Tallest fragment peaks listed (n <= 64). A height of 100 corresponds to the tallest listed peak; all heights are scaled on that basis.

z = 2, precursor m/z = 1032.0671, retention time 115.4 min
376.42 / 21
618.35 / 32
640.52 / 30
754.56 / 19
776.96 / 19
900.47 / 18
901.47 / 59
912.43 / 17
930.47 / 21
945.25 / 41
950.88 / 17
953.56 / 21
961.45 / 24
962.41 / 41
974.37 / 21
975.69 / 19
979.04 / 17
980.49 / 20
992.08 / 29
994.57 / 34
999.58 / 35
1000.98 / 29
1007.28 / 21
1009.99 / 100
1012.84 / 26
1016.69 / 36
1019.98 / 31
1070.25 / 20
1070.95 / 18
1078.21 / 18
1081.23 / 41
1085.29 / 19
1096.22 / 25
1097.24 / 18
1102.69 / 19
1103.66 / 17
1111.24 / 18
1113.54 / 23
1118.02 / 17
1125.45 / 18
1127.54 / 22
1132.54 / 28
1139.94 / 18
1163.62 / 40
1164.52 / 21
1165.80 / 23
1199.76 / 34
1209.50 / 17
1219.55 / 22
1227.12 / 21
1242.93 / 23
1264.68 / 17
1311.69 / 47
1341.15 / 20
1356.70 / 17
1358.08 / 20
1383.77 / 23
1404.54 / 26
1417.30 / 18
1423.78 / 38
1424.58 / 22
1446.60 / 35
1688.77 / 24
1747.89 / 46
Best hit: [TMT6plex]-SPLIIFSDC[Nethylmaleimide]DLEK[TMT6plex] 90%
Molecular formula: C88[13C]8H153N17[15N]2O28S | Precursor mass error: +6.5 ppm | Explained intensity: 14% | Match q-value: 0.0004 | Source protein: Mitochondrial 10-formyltetrahydrofolate dehydrogenase (Aldh1l2, Q8K009) | Residues: 699-711 | Protein's organism: Mus musculus | Measured neutral mass: 2062.120 Da
Fragment ions:
376.42  y1
618.35  y3
961.45  y5
1163.62  y7
1423.78  y9
640.52  b4
1102.69  b8
1103.66  b8 isotope
1164.52  y7 isotope

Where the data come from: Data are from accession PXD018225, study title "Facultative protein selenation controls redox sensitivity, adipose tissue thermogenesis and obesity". organism=Mus musculus. The enzyme used for digestion was trypsin. MS/MS on LTQ Orbitrap Velos, fragmentation by CID. Expect fragment mass errors of up to 0.5 m/z.